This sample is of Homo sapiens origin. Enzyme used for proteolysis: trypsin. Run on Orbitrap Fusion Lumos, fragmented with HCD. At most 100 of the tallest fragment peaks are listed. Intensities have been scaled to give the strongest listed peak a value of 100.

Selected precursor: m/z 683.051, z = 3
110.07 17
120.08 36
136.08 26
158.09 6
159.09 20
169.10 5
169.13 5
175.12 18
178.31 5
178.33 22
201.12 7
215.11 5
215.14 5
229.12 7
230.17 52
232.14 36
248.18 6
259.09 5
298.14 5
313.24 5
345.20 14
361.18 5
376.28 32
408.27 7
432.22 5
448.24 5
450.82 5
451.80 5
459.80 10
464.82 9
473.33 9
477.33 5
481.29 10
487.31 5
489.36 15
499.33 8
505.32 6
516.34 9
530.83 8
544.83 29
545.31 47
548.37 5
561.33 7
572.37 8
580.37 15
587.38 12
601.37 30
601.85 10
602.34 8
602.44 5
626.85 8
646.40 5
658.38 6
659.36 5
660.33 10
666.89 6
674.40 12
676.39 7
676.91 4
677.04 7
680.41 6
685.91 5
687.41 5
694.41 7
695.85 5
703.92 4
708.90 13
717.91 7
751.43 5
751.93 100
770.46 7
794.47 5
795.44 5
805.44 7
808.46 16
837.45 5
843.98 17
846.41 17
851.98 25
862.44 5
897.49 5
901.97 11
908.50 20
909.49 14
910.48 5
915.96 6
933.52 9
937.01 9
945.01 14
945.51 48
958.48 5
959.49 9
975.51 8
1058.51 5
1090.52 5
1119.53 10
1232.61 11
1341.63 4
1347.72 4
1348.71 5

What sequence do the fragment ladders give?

The neutral mass of the precursor (m/z 683.051, 3+) is 2046.131 Da.

Here is the y series, read from the C-terminus and starting from water plus a proton (19.018):
y1 175.12: +156.10 = R
y2 232.14: +57.02 = G
y3 361.18: +129.04 = E
y4 432.22: +71.04 = A
y5 545.31: +113.09 = L/I
y6 660.33: +115.02 = D
y7 846.41: +186.08 = W
y8 959.49: +113.08 = L/I
y9 1119.53: +160.04 = C(+57.02)
y10 1232.61: +113.08 = L/I
From: last y ion; to: whole peptide (MH+); difference: 814.53 = a gap (residues unknown)

Combined: {814.53}LC[Carbamidomethyl]LWDLAEGR. These steps give only the mass of each gap. Any L could be I.

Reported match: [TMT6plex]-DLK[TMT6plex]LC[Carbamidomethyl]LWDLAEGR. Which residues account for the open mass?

- [TMT6plex]-DLK[TMT6plex]: calculated 814.532, observed 814.53
The whole peptide comes to 2046.134 Da, against 2046.131 measured.

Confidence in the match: firm
Fragment annotation:
158.09,y1-NH3
159.09,imm. W
175.12,y1
201.12,int. DL-CO
215.11,y2-NH3
229.12,int. DL
230.17,intact tag
232.14,y2
345.20,b1
361.18,y3
408.27,b3^2
432.22,y4
464.82,b4^2
544.83,b5^2
545.31,y5
601.37,b6^2
660.33,y6
677.04,precursor-H2O^3
694.41,b7^2
751.93,b8^2
795.44,y11^2
808.46,b9^2
843.98,b10^2
846.41,y7
851.98,y12^2
908.50,b11^2
959.49,y8
1119.53,y9
1232.61,y10